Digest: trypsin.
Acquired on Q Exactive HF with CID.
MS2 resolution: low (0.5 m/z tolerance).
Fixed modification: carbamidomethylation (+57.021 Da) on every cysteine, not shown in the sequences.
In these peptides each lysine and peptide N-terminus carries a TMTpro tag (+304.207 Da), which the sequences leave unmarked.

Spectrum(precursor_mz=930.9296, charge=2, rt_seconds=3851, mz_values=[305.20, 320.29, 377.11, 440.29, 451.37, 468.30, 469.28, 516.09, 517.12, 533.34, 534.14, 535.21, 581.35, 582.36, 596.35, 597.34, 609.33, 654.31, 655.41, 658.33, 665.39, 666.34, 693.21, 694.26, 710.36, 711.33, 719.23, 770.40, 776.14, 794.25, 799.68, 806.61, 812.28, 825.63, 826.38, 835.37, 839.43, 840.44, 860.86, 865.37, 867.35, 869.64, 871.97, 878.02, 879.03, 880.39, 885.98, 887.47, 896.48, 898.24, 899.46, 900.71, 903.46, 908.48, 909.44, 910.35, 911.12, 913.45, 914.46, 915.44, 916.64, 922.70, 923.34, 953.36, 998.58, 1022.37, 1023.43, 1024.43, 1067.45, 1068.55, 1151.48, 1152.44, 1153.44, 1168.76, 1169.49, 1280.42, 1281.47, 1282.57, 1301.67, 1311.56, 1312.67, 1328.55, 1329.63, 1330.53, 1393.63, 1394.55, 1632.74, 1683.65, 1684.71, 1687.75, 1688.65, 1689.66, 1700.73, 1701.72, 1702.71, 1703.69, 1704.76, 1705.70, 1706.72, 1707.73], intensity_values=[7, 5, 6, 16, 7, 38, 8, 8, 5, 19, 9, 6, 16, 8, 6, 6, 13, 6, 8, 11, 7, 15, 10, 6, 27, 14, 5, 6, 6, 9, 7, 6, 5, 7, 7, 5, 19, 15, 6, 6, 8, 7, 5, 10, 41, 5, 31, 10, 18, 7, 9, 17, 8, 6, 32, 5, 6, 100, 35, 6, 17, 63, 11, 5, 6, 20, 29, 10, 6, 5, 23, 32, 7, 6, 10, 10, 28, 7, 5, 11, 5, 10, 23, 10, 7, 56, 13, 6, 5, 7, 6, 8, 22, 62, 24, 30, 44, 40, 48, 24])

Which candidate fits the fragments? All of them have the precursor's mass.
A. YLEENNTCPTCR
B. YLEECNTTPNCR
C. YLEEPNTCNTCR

Result: A, YLEENNTCPTCR. Match counts for b and y ions: 16 for A, 8 for B and 9 for C.

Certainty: almost certain
Explained peaks:
440.29 a1
468.30 b1
469.28 b1 M+1
533.34 y4
581.35 b2
693.21 y5
710.36 b3
711.33 b3 M+1
794.25 y6
839.43 b4
908.48 y7
953.36 b5
1022.37 y8
1067.45 b6
1068.55 b6 M+1
1151.48 y9
1280.42 y10
1311.56 b8-NH3
1312.67 b8-NH3 M+1
1328.55 b8
1393.63 y11